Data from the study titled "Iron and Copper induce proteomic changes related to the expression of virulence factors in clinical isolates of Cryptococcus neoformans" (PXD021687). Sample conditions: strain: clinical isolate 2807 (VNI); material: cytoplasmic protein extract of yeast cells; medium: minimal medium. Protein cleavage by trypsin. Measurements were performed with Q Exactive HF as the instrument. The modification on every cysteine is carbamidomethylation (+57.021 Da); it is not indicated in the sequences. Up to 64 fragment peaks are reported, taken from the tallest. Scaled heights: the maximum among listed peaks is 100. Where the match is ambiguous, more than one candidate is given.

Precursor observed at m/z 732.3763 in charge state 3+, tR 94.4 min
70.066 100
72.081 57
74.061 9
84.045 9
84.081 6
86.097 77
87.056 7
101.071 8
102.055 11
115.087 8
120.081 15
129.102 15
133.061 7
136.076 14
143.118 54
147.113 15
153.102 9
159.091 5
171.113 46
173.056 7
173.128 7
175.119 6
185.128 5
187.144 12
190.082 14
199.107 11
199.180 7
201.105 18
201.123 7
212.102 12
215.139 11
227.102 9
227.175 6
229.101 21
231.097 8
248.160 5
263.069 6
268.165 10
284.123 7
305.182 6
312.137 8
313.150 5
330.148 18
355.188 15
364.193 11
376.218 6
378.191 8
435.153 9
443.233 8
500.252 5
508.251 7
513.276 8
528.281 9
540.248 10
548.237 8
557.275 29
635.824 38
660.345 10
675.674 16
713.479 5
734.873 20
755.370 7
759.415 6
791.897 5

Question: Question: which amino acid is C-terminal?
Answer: K (lysine).

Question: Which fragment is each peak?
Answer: 147.113 (y1 +K) | 74.061 (y1^2) | 248.160 (y2 +T) | 305.182 (y3 +G) | 376.218 (y4 +A) | 513.276 (y5 +H) | 660.345 (y6 +F) | 759.415 (y7 +V) | 635.824 (y12^2) | 734.873 (y14^2 +PT) | 791.897 (y15^2 +N) | 675.674 (y19^3) | 171.113 (b2 +GL) | 268.165 (b3 +P) | 500.252 (b5 +MT) | 129.102 (y1-H2O) | 153.102 (b2-H2O) | 143.118 (a2) | 187.144 (int TL-CO) | 199.107 (int PT) | 201.105 (int PM-CO) | 212.102 (int NP) | 215.139 (int TL) | 227.102 (int PE) | 229.101 (int PM) | 284.123 (int PEG) | 312.137 (int PMT-H2O) | 313.150 (int NPT) | 330.148 (int PMT) | 443.233 (int LPMT) | 557.275 (int PMTLN) | 70.066 (imm P) | 72.081 (imm V) | 84.045 (imm E-H2O) | 84.081 (imm K-NH3) | 86.097 (imm L/I) | 87.056 (imm N) | 102.055 (imm E) | 120.081 (imm F)

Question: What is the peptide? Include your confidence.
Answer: GLPMTLNPTPEGVEVFHAGTK, 99%